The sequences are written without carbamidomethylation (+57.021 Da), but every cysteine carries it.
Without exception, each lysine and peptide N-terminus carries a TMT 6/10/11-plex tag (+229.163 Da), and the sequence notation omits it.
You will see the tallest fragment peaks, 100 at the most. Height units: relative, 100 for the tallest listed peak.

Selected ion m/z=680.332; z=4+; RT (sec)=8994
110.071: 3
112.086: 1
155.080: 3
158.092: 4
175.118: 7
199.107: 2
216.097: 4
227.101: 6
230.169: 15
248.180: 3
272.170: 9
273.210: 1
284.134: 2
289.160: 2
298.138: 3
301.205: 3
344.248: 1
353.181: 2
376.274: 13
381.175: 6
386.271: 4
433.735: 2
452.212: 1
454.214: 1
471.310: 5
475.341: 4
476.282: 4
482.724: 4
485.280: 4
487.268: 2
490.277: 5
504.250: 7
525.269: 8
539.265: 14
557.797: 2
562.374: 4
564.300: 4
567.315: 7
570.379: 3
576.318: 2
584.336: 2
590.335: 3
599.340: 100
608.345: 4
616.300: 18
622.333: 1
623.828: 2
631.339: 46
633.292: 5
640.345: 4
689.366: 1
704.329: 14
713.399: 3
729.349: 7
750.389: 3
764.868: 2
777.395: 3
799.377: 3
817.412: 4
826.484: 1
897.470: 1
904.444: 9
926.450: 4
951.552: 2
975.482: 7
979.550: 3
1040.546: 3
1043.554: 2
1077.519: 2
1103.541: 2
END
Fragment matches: 616.300 [b9^2], 230.169 [whole tag], 539.265 [b7^2], 704.329 [y7], 904.444 [y9], 175.118 [y1], 567.315 [b9-98^2], 729.349 [b11^2], 504.250 [y5], 975.482 [y10], 381.175 [b4-17^2], 633.292 [y6], 490.277 [b7-98^2], 386.271 [b1], 817.412 [y8], 482.724 [b6^2], 158.092 [y1-17], 298.138 [int PEA], 979.550 [b7-98], 799.377 [b13-18^2], 433.735 [b6-98^2], 1077.519 [b7], 289.160 [y3], 764.868 [b12^2], 1103.541 [y11], 452.212 [int PGPEA], 454.214 [b5^2], 112.086 [imm R-17]
Peptide candidates:
1. RPS(+79.97)QEGLPGPEASQASLAESQGGR (firm)
Formula: C106[13C]4H182N34[15N]O43P
Neutral mass: 2717.299 Da

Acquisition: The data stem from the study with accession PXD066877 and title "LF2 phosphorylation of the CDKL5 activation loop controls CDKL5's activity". Biological source: Chlamydomonas reinhardtii. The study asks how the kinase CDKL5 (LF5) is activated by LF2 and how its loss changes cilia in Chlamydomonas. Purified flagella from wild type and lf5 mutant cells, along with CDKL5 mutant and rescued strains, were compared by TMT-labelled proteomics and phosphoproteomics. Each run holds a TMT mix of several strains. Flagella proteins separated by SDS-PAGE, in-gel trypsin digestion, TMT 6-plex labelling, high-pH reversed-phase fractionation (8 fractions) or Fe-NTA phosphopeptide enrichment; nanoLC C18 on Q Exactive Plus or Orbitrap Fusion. Sample details: method: TMT 6-plex, Q Exactive Plus. Enzyme used for proteolysis: trypsin. Fragmented using HCD.